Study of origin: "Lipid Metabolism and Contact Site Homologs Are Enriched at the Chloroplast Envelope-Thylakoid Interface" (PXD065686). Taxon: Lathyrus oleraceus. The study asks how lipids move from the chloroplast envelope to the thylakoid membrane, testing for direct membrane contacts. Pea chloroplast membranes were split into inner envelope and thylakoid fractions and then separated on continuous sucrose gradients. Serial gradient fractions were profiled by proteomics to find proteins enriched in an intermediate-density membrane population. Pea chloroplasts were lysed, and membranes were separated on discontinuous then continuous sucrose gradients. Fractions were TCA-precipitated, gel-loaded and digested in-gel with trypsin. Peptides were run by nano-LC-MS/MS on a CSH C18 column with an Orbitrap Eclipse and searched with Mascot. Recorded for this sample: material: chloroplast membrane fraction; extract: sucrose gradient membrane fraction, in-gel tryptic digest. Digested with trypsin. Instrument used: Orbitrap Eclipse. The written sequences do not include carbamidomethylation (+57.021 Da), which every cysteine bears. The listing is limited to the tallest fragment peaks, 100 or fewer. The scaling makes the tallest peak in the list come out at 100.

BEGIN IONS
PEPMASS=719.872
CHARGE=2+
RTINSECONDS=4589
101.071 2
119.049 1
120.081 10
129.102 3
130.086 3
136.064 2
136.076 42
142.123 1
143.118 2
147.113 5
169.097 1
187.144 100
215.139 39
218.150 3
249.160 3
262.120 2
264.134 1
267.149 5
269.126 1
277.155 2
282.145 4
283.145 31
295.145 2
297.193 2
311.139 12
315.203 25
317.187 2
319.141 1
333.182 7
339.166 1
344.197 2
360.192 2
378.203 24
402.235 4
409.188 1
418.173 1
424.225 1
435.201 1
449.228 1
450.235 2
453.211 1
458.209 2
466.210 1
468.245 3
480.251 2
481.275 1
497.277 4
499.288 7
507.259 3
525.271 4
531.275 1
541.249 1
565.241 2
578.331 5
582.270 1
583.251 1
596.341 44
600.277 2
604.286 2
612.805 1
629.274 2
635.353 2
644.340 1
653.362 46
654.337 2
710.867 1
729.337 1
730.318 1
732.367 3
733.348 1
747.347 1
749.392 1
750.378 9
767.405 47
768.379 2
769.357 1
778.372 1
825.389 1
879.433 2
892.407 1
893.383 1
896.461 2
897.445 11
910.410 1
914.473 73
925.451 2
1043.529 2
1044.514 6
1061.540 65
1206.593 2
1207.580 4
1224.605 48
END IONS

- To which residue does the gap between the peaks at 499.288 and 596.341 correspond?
  That is a gap of 97.053, so it matches proline (P) (residue mass 97.053).

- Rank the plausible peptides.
  TLYFFNGPPSPAK
Chance of being right: 99%

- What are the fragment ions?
  Imm-F 120.08, y1-H2O 129.10, y1-NH3 130.09, Imm-Y 136.08, y1 147.11, int PA 169.10, a2 187.14, b2 215.14, y2 218.15, int LY-CO 249.16, int FN 262.12, int PPS-H2O 264.13, int FF-CO 267.15, int NGP 269.13, int LY 277.16, int PPS 282.15, int YF-CO 283.15, int FF 295.15, y3-H2O 297.19, int YF 311.14, y3 315.20, int FNG 319.14, int GPPS 339.17, b3-H2O 360.19, b3 378.20, y4 402.24, int FFN 409.19, int LYF 424.23, y9-NH3++ 449.23, int PPSPA 450.24, int YFF 458.21, int FFNG 466.21, y5-H2O 481.28, a4 497.28, y5 499.29, b4-H2O 507.26, b4 525.27, y10++ 531.28, y6-H2O 578.33, y6 596.34, y11++ 612.81, y7-H2O 635.35, y7 653.36, prec-H2O++ 710.87, y8-H2O 749.39, y8-NH3 750.38, y8 767.41, b6-H2O 768.38, b6-NH3 769.36, b7-H2O 825.39, y9-H2O 896.46, y9-NH3 897.45, y9 914.47, y10-H2O 1043.53, y10-NH3 1044.51, y10 1061.54, y11-H2O 1206.59, y11-NH3 1207.58, y11 1224.61

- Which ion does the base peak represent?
  m/z 187.144 is a2: the first 2 residues (TL), charge 1+, minus CO.

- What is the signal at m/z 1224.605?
  At m/z 1224.605 the ion is y11, which denotes the last 11 residues (YFFNGPPSPAK), charge 1+.